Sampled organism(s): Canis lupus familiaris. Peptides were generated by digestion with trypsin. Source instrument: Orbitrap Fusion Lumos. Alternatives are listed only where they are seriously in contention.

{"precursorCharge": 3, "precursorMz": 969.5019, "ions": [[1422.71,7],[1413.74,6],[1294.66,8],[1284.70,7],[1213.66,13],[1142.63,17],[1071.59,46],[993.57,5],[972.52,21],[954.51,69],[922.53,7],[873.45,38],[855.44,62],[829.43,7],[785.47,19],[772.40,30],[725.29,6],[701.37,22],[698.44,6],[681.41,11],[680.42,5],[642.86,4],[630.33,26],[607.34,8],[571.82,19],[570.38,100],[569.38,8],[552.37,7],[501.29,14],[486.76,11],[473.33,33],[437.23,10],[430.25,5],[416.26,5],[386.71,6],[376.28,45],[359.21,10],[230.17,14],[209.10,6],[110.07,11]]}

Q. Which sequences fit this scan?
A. (+229.16)-EAAEAATVVAAAEAGAGEDAHSQPPK(+229.16) (confidence 99%)

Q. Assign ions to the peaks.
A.
110.07,imm. H
209.10,internal-AH
230.17,intact tag
359.21,b1
376.28,y1
430.25,b2
473.33,y2
501.29,b3
552.37,y3-H2O
570.38,y3
630.33,b4
681.41,y4-NH3
698.44,y4
701.37,b5
772.40,b6
785.47,y5
855.44,b7-H2O
873.45,b7
922.53,y6
954.51,b8-H2O
972.52,b8
993.57,y7
1071.59,b9
1142.63,b10
1213.66,b11
1284.70,b12
1294.66,y10
1413.74,b13
1422.71,y12